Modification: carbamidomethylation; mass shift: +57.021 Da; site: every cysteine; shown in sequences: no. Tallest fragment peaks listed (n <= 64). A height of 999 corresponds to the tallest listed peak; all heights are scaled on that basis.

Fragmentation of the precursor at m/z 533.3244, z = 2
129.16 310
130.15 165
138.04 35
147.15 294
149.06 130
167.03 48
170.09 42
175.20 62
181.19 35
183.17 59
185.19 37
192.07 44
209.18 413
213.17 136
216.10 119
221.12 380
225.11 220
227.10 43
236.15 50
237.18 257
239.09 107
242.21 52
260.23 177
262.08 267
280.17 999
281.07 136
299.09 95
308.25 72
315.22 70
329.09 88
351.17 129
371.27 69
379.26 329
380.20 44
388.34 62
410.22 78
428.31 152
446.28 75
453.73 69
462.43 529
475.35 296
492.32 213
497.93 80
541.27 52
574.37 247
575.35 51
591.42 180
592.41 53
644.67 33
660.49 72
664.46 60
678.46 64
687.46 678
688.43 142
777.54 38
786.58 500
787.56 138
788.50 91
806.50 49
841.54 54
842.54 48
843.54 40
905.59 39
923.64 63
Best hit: AAHVLVSQIK
Match confidence: 99%
Cleavages seen: 9 of 9
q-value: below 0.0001
Assigned peaks:
280.17	b3
687.46	y6
462.43	y8^2
786.58	y7
379.26	b4
129.16	y1-H2O
475.35	y4
147.15	y1
262.08	b3-H2O
574.37	y5
492.32	b5
591.42	b6
260.23	y2
688.43	y6 M+1
787.56	y7 M+1
351.17	a4
497.93	y9^2
660.49	b7-H2O
371.27	y3-NH3
678.46	b7
923.64	y8
388.34	y3
592.41	b6 M+1
242.21	y2-H2O
575.35	y5 M+1
806.50	b8
380.20	b4 M+1
905.59	y8-H2O

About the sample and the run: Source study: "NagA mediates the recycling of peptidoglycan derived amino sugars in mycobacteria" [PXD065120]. The biological material was derived from Mycolicibacterium smegmatis. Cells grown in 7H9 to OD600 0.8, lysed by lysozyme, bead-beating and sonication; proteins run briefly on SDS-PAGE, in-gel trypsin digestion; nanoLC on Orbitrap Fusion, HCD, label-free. Conditions of this sample: material: whole cells; medium: Middlebrook 7H9; time: mid-exponential phase (OD600 0.8); genotype: wild type. Peptides were generated by digestion with trypsin. Spectrometer: Orbitrap Fusion. Fragment m/z values are accurate only to about 0.5.